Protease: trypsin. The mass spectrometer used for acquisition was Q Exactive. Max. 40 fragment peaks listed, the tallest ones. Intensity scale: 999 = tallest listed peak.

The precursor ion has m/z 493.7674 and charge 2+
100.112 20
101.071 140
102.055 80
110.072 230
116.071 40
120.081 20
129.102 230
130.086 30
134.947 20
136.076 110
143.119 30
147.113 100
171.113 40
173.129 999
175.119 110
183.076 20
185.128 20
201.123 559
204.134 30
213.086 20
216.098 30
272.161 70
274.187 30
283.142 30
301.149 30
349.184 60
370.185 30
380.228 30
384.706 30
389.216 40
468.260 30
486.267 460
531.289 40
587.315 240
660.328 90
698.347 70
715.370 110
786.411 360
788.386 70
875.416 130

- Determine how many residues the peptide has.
  Peptide length = 10 residues.

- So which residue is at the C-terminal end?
  The residue is lysine (K).

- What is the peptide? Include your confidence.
  SLAQTPGQGK
Confidence in the match: 99%

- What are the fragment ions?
  101.071 (immonium Q); 129.102 (y1-H2O); 130.086 (y1-NH3); 147.113 (y1); 173.129 (a2); 185.128 (LA internal); 201.123 (b2); 204.134 (y2); 272.161 (b3); 283.142 (PGQ internal); 301.149 (AQT internal); 349.184 (y7-H2O^2+); 384.706 (y8-H2O^2+); 389.216 (y4); 486.267 (y5); 587.315 (y6); 698.347 (y7-NH3); 715.370 (y7); 786.411 (y8)

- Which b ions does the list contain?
  b2 and b3.

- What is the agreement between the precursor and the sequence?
  The theoretical m/z is 493.7669, which gives an error of +1.0 ppm.